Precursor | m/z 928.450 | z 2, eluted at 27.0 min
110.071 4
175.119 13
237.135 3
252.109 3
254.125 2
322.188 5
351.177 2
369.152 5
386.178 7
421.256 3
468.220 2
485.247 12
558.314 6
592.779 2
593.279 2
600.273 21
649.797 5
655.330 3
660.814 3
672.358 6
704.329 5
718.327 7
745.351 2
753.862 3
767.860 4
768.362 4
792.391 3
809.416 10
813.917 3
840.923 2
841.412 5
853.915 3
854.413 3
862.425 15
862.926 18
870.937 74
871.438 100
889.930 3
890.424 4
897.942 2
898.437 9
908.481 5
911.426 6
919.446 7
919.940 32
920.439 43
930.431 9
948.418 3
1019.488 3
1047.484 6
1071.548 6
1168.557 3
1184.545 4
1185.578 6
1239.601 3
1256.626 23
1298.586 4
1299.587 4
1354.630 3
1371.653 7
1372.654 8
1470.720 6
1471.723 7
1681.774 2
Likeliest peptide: DNRVDANYVHNHVFR
P(correct): 99%
Lower-ranked matches: none close
Molecular formula: C80H118N28O24
Monoisotopic mass: 1854.8874 Da
Explained intensity: 89%
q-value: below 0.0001
Measured neutral mass: 1854.885 Da
Order not fixed by the main ion series: A6-N7
Annotation:
110.071 4 immonium H
175.119 13 y1
237.135 3 internal VH
252.109 3 internal HN
254.125 2 ?
322.188 5 y2
351.177 2 internal VHN
369.152 5 b3-NH3
386.178 7 b3
421.256 3 y3
468.220 2 b4-NH3
485.247 12 b4
558.314 6 y4
592.779 2 b10^2+
593.279 2 b10^2+ isotope
600.273 21 b5
649.797 5 b11^2+
655.330 3 y5-NH3
660.814 3 ?
672.358 6 y5
704.329 5 ?
718.327 7 b12^2+
745.351 2 ?
753.862 3 ?
767.860 4 b13^2+
768.362 4 b13^2+ isotope
792.391 3 y6-NH3
809.416 10 y6
813.917 3 y13^2+
840.923 2 ?
841.412 5 ?
853.915 3 ?
854.413 3 ?
862.425 15 y14-NH3^2+
862.926 18 y14-NH3^2+ isotope
870.937 74 y14^2+
871.438 100 y14^2+ isotope
889.930 3 ?
890.424 4 ?
897.942 2 ?
898.437 9 ?
908.481 5 y7
911.426 6 ?
919.446 7 p-H2O^2+
919.940 32 p-NH3^2+
920.439 43 p-NH3^2+ isotope
930.431 9 ?
948.418 3 b8
1019.488 3 a9
1047.484 6 b9
1071.548 6 y8
1168.557 3 y9-NH3
1184.545 4 b10
1185.578 6 ?
1239.601 3 y10-NH3
1256.626 23 y10
1298.586 4 b11
1299.587 4 b11 isotope
1354.630 3 y11-NH3
1371.653 7 y11
1372.654 8 y11 isotope
1470.720 6 y12
1471.723 7 y12 isotope
1681.774 2 b14

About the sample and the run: Derived from Prevotella intermedia ATCC 25611 = DSM 20706. The sample: strain: ATCC 25611. The proteins underwent trypsin digestion. Measured on Orbitrap Fusion Lumos.